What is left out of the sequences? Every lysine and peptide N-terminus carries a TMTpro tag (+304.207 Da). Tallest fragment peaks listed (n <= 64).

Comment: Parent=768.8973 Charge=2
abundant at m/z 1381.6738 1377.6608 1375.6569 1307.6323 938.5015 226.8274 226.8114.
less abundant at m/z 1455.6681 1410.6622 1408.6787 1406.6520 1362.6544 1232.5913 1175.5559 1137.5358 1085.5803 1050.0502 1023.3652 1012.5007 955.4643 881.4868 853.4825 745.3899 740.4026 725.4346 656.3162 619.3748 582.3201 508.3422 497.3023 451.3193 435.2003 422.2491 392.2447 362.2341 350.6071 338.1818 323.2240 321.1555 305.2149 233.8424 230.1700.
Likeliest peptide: GYGWLGFNYR (very strong, 99%)
Modified residues: only the fixed ones | Chemical formula: C68[13C]7H102N16[15N]2O17 | Monoisotopic mass: 1535.7846 Da | Error: -3.0 ppm | Intensity explained: 25% | Bonds covered: 8 of 9 | Protein match: Uncharacterized protein (Bd0462, Q6MQK4) | Taxon: Bdellovibrio bacteriovorus | Neutral mass: 1535.780 Da | Order taken from the database: W4-L5
Peak assignments: [(938.5015, "b6+"), (582.3201, "b3+"), (1362.6544, "b9+"), (1012.5007, "y8+"), (881.4868, "b5+"), (362.2341, "b1+"), (338.1818, "y2+"), (656.3162, "y5+"), (321.1555, "y2-NH3+"), (435.2003, "y3-NH3+"), (1085.5803, "b7+"), (1175.5559, "y9+"), (305.2149, "whole tag"), (955.4643, "y7+"), (497.3023, "a2+"), (853.4825, "a5+")]

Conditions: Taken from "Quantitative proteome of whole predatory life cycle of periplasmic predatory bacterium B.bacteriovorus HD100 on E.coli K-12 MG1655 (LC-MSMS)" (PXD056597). Origin (species): Bdellovibrio bacteriovorus HD100. Sample details: strain: HD100 and K-12 MG1655; material: cell pellet; genotype: wild type; medium: Ca/HEPES buffer. Proteolysis was carried out with trypsin. What were the spectra measured on? Orbitrap Fusion Lumos.